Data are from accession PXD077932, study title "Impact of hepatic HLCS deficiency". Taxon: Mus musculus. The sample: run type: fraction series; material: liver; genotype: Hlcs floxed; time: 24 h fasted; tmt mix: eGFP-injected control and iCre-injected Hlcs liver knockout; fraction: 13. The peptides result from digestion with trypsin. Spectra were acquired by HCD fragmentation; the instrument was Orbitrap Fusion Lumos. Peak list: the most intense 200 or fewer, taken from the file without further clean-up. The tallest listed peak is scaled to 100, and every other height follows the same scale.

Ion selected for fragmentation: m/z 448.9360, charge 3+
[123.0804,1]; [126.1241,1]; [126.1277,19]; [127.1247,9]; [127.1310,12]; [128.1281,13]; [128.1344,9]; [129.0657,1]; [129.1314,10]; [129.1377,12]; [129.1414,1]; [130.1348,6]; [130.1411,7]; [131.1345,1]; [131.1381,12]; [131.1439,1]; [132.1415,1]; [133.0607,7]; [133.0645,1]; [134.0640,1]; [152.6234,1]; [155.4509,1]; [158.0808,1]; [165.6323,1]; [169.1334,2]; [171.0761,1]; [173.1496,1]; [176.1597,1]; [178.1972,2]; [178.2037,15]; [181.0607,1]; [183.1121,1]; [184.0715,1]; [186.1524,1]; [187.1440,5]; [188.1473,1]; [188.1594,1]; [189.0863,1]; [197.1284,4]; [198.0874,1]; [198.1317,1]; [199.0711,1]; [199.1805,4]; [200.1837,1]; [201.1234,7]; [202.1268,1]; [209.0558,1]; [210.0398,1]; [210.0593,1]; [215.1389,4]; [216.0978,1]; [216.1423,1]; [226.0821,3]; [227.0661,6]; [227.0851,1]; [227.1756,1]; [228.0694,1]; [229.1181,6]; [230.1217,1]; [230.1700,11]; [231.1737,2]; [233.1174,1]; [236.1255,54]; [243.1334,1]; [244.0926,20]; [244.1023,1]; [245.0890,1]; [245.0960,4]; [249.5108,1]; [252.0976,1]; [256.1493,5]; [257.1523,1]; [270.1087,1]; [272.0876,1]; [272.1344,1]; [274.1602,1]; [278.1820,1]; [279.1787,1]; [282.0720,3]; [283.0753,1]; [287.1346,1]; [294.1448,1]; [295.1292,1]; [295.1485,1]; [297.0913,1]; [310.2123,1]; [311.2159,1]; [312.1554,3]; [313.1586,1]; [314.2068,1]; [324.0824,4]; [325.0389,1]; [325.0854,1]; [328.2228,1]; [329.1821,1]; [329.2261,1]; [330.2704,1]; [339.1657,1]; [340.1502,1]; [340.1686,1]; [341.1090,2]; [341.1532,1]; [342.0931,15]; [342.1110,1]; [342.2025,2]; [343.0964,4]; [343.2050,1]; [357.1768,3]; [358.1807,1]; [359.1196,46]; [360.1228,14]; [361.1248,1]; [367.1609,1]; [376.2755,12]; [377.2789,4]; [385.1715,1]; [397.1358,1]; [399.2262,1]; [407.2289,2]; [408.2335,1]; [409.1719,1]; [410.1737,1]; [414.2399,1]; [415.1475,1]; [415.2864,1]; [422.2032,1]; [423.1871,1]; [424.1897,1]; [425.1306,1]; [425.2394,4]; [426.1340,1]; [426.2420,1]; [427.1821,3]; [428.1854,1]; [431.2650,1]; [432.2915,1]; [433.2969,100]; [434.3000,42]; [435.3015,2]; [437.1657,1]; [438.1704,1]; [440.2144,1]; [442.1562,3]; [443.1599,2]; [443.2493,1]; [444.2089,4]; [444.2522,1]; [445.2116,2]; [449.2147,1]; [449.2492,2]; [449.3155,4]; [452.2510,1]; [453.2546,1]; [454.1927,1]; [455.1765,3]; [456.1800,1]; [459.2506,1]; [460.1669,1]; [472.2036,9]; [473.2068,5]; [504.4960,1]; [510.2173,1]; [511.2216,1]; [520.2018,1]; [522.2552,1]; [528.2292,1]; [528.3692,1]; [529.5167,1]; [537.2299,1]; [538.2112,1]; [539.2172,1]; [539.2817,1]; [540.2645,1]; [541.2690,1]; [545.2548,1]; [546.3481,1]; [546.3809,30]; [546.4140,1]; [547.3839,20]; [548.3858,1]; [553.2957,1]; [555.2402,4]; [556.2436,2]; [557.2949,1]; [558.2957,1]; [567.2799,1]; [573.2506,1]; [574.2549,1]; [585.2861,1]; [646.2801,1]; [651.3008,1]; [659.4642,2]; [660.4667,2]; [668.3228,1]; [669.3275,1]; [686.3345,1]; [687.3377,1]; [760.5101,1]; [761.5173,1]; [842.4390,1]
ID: DQDLITIIGK(+229.16)
Probability: 98%
PTMs: a TMT 6/10/11-plex tag on K10
Formula: C57[13C]4H106N13[15N]O19
Share of listed intensity explained: 73%
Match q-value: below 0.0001
Organism: Mus musculus
Ions assigned: 126.1241 reporter, 126.1277 reporter, 127.1247 reporter, 127.1310 reporter, 128.1281 reporter, 128.1344 reporter, 129.1314 reporter, 129.1377 reporter, 129.1414 reporter, 130.1348 reporter, 130.1411 reporter, 131.1345 reporter, 131.1381 reporter, 131.1439 reporter, 132.1415 reporter isotope, 187.1440 int. IT-CO, 188.1473 int. IT-CO isotope, 197.1284 int. IT-H2O, 198.1317 int. IT-H2O isotope, 199.1805 int. LI-CO, 200.1837 int. LI-CO isotope, 201.1234 int. DL-CO, 202.1268 int. DL-CO isotope, 215.1389 int. IT, 216.0978 a2, 216.1423 int. IT isotope, 226.0821 b2-H2O, 227.0661 b2-NH3, 227.0851 b2-H2O isotope, 227.1756 int. LI, 228.0694 b2-NH3 isotope, 229.1181 int. DL, 230.1217 int. DL isotope, 230.1700 intact tag, 231.1737 intact tag isotope, 244.0926 b2, 245.0960 b2 isotope, 310.2123 int. LIT-H2O, 311.2159 int. LIT-H2O isotope, 328.2228 int. LIT, 341.1090 b3-H2O, 342.0931 b3-NH3, 342.1110 b3-H2O isotope, 342.2025 int. DLI, 343.0964 b3-NH3 isotope, 343.2050 int. DLI isotope, 357.1768 int. QDL, 358.1807 int. QDL isotope, 359.1196 b3, 360.1228 b3 isotope, 361.1248 b3 2nd isotope, 376.2755 y1, 377.2789 y1 isotope, 415.2864 y2-H2O, 433.2969 y2, 434.3000 y2 isotope, 435.3015 y2 2nd isotope, 443.2493 int. DLIT, 444.2089 a4, 445.2116 a4 isotope, 454.1927 b4-H2O, 455.1765 b4-NH3, 456.1800 b4-NH3 isotope, 472.2036 b4, 473.2068 b4 isotope, 528.3692 y3-H2O, 546.3809 y3, 547.3839 y3 isotope, 548.3858 y3 2nd isotope, 557.2949 a5, 558.2957 a5 isotope, 567.2799 b5-H2O, 585.2861 b5, 659.4642 y4, 668.3228 b6-H2O, 686.3345 b6, 760.5101 y5, 761.5173 y5 isotope